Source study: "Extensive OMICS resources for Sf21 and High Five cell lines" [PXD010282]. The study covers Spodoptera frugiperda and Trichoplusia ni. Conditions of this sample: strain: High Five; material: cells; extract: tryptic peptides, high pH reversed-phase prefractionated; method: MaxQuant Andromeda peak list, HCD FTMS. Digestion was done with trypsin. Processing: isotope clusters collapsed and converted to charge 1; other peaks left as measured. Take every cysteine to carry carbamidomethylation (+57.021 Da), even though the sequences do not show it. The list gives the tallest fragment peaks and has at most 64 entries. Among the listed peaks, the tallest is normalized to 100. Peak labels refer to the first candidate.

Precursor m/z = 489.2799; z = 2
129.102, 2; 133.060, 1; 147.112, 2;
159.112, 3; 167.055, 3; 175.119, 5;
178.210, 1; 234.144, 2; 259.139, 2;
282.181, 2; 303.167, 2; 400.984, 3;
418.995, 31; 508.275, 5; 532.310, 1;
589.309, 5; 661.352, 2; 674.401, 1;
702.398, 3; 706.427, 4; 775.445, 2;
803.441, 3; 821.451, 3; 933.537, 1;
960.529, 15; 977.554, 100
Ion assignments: 175.119 is y1, 706.427 is y6, 821.451 is y7, 589.309 is b5, 702.398 is b6, 803.441 is b7, 259.139 is y2-NH3, 674.401 is a6, 775.445 is a7, 977.554 is precursor
Candidates, best first:
#1 RDGLFITR: probable, 90%
Modified residues: none; Explained intensity: 63%; Bonds covered: 5 of 7; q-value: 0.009